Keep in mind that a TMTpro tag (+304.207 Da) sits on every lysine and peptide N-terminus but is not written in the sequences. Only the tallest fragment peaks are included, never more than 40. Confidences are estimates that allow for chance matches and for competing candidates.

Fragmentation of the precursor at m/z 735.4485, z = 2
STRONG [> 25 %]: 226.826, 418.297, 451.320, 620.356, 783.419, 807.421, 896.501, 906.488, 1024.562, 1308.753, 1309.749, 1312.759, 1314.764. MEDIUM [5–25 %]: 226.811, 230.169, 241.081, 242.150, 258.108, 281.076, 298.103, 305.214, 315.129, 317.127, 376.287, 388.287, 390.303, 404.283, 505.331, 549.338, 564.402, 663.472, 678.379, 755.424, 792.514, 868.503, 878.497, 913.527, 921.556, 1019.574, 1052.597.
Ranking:
* LMEEVLK, near certain, 99%
Modifications: only the fixed ones
Chemical formula: C54[13C]14H118N10[15N]4O18S
Mass error: +0.3 ppm
Explained intensity: 33%
Backbone bonds with an ion: 6 of 6
Protein match: UvrABC system protein C (uvrC, Q6MKS2)
Observed mass: 1468.882 Da
Order taken from the database: none
Peak annotations: {"305.214": "cleaved tag", "390.303": "a1", "418.297": "b1", "451.320": "y1", "549.338": "b2", "564.402": "y2", "663.472": "y3", "678.379": "b3", "792.514": "y4", "807.421": "b4", "878.497": "a5", "906.488": "b5", "921.556": "y5", "1019.574": "b6", "1052.597": "y6"}

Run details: Taxonomy: Bdellovibrio bacteriovorus HD100. Proteins were subjected to digestion with trypsin. Mass spectrometer used: Orbitrap Fusion Lumos.